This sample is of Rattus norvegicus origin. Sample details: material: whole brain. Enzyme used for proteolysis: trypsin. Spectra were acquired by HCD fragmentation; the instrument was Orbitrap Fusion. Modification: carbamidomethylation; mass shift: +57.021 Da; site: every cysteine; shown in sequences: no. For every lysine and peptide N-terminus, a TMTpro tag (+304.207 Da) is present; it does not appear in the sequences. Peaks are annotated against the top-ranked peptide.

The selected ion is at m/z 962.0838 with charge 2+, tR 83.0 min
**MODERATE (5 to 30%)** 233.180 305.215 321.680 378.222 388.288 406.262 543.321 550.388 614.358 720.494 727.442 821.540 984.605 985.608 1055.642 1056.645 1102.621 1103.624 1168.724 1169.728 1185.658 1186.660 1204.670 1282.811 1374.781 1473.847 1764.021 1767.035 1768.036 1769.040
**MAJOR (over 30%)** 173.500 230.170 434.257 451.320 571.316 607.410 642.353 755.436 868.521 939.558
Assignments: 451.320 [y1 +K] | 550.388 [y2 +V] | 607.410 [y3 +G] | 720.494 [y4 +L] | 821.540 [y5 +T] | 984.605 [y6 +Y] | 1055.642 [y7 +A] | 1168.724 [y8 +L] | 434.257 [b1 +E] | 571.316 [b2 +H] | 642.353 [b3 +A] | 755.436 [b4 +L] | 868.521 [b5 +L] | 939.558 [b6 +A] | 1102.621 [b7 +Y] | 1185.658 [b8-H2O] | 406.262 [a1] | 543.321 [a2] | 614.358 [a3] | 727.442 [a4] | 305.215 [tag ion]
Putative IDs:
#1 EHALLAYTLGVK [very strong]
Intensity explained: 72%; Measured neutral mass: 1922.153 Da